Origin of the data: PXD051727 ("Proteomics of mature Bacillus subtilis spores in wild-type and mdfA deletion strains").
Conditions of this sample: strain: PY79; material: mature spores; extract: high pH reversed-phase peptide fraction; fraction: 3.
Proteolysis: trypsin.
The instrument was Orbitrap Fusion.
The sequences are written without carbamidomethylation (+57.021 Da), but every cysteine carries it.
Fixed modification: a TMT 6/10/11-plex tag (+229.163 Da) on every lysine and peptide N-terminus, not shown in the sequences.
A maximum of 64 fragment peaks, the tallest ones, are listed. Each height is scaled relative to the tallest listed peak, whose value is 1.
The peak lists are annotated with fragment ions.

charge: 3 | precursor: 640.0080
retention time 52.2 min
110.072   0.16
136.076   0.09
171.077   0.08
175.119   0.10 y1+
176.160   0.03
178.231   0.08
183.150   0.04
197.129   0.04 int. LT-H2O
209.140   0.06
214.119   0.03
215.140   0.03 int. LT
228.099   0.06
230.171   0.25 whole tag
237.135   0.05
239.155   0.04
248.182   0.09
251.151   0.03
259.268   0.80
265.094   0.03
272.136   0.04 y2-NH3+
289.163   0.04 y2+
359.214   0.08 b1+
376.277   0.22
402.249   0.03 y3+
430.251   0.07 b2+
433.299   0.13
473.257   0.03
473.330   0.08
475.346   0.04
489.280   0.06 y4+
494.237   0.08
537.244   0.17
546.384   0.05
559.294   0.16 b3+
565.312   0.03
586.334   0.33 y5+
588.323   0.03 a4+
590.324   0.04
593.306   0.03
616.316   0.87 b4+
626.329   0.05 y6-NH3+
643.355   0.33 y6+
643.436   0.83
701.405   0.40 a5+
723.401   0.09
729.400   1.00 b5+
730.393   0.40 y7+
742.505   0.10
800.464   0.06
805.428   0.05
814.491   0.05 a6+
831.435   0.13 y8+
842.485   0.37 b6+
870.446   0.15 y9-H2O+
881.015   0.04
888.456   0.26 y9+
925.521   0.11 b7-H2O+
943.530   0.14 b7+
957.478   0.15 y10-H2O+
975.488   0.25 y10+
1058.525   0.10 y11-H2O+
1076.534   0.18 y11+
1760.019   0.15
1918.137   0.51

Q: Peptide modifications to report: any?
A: None.

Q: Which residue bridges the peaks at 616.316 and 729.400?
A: The match is leucine or isoleucine (L/I): gap 113.084, residue mass 113.084.

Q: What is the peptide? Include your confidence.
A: EAEGLLTSGTSGPSINR - 99%

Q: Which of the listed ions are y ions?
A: y1, y2, y3, y4, y5, y6, y7, y8, y9, y10 and y11.

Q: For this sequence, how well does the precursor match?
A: The deviation from the calculated m/z of 640.0075 is +0.8 ppm.

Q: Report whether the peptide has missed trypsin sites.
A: Zero missed sites.

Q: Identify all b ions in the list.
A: b1, b2, b3, b4, b5, b6 and b7.